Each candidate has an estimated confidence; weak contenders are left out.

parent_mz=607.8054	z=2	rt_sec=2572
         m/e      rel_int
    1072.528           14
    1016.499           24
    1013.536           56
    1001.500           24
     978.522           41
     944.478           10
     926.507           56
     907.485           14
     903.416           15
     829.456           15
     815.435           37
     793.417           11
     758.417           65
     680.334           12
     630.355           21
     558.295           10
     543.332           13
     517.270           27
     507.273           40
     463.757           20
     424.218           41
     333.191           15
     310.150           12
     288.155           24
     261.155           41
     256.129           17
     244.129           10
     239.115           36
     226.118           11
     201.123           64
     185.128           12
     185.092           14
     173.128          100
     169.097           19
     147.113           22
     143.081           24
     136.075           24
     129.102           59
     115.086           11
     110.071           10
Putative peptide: AAAGEGQIAAAER (highly likely, 90%)
Modified residues: none
Molecular formula: C49H83N17O19
Matched intensity: 23%
Bonds covered: 7 of 12
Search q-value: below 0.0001
Observed mass: 1213.596 Da
Residues the ladder does not order: A9-R13
Annotated peaks: y5 517.270, y6 630.355, y7 758.417, y8 815.435, y9 944.478, y10 1001.500, y11 1072.528, b2 143.081, b8-H2O 680.334, a2 115.086
Further peaks fit a co-eluting peptide: TVSPAPAKEWK [z=2] - y1 147.113, b2 201.123, b3 288.155, y2 333.191, y7 829.456, y8 926.507, y9 1013.536

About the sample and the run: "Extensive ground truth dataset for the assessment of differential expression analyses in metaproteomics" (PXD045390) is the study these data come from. Protein digestion was performed with trypsin. MS instrument: Orbitrap Exploris 480 | fragmentation: HCD.